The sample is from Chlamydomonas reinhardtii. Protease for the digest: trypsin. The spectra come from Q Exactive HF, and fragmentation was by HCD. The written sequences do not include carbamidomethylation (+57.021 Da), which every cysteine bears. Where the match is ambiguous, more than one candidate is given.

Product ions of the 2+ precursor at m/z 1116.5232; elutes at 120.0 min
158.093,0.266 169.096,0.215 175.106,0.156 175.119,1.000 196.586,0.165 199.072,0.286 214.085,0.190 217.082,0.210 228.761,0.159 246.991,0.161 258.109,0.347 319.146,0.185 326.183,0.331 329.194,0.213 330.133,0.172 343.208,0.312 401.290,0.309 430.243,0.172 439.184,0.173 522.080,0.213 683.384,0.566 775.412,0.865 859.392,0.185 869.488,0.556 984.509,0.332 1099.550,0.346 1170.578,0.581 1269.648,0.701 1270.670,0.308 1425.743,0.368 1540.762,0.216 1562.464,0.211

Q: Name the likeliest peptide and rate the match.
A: DTAGEAFDGVVADDVSPGVSPAR, probability 99%

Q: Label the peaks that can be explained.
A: y1-NH3 = 158.093, int. PA = 169.096, y1 = 175.119, b2-H2O = 199.072, b2 = 217.082, int. AGE = 258.109, y3-NH3 = 326.183, int. DDV = 330.133, y3 = 343.208, y4 = 430.243, y7 = 683.384, y9 = 869.488, y10 = 984.509, y11 = 1099.550, y12 = 1170.578, y13 = 1269.648, y15 = 1425.743, y16 = 1540.762

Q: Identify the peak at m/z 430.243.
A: Peak m/z 430.243 -> y4: the last 4 residues (SPAR), charge 1+.

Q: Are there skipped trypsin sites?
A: Zero.

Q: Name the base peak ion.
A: The signal at m/z 175.119 corresponds to y1, namely the last residue (R), charge 1+.

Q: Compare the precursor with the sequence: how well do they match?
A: A theoretical m/z of 1116.5244 puts the error at -1.1 ppm.